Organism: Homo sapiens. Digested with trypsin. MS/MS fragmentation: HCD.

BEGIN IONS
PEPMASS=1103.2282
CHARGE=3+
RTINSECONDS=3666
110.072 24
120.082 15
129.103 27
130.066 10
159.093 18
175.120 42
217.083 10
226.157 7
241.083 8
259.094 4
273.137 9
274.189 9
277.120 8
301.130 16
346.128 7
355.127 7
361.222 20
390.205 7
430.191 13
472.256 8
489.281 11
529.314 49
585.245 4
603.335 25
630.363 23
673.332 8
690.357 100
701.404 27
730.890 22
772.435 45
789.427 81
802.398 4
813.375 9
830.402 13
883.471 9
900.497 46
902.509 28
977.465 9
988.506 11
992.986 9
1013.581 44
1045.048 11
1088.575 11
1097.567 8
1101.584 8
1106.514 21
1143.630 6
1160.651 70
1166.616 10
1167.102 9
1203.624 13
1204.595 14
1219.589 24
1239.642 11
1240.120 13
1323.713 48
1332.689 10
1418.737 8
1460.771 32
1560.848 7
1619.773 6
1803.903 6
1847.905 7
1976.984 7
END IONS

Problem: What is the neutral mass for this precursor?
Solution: 3306.663 Da, which is the difference m/z − 1.00728 multiplied by 3.

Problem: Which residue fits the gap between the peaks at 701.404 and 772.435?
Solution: gap=71.031; residue=alanine (A); residue mass=71.037

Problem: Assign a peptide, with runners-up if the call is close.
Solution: {"KSEEENLFEIITADEVHYFLQAATPKER": "99%"}

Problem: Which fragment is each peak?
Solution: 110.072 [imm H]; 120.082 [imm F]; 175.120 [y1]; 217.083 [int SE]; 226.157 [int PK]; 241.083 [int EE-H2O]; 259.094 [int EE]; 273.137 [int HY-CO]; 277.120 [int FE]; 301.130 [int HY]; 346.128 [int SEE]; 390.205 [int LFE]; 529.314 [y4]; 630.363 [y5]; 701.404 [y6]; 730.890 [y12 2+]; 772.435 [y7]; 802.398 [a7]; 813.375 [b7-NH3]; 830.402 [b7]; 883.471 [y8-NH3]; 900.497 [y8]; 977.465 [b8]; 988.506 [y17 2+]; 992.986 [b17 2+]; 1013.581 [y9]; 1045.048 [y18 2+]; 1101.584 [y19 2+]; 1106.514 [b9]; 1143.630 [y10-NH3]; 1160.651 [y10]; 1204.595 [b20 2+]; 1219.589 [b10]; 1239.642 [y21 2+]; 1323.713 [y11]; 1332.689 [b11]; 1460.771 [y12]; 1803.903 [y15]; 1847.905 [b16]